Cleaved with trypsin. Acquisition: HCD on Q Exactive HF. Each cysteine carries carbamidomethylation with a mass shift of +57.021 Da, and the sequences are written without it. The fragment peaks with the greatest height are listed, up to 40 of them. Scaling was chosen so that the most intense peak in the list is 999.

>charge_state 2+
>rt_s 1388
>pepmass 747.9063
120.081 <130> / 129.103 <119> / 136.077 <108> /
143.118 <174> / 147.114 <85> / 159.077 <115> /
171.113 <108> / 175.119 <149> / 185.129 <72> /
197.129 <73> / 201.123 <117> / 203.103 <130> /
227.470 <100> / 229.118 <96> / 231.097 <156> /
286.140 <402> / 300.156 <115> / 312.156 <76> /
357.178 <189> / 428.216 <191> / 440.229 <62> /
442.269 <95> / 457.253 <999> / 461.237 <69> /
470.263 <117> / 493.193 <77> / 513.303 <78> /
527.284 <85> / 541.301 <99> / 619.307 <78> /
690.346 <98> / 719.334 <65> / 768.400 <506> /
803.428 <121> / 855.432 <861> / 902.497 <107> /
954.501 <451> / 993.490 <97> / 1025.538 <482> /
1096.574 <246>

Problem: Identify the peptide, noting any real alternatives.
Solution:
1. GIDLAAVSPVDPQGR, 0.90

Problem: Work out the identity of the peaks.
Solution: 143.118 is a2 | 171.113 is b2 | 175.119 is y1 | 185.129 is int. LA | 197.129 is int. PV | 201.123 is int. ID-CO | 229.118 is int. ID | 286.140 is b3 | 300.156 is int. DLA | 312.156 is int. PVD | 428.216 is y8 2+ | 440.229 is y4-NH3 | 442.269 is a5 | 457.253 is y4 | 470.263 is b5 | 513.303 is a6 | 541.301 is b6 | 768.400 is y7 | 855.432 is y8 | 954.501 is y9 | 1025.538 is y10 | 1096.574 is y11

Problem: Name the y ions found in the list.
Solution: y1, y4, y7, y8, y9, y10 and y11.

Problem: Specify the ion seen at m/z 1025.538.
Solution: Ion y10 is the peak at m/z 1025.538: the last 10 residues (AVSPVDPQGR), charge 1+.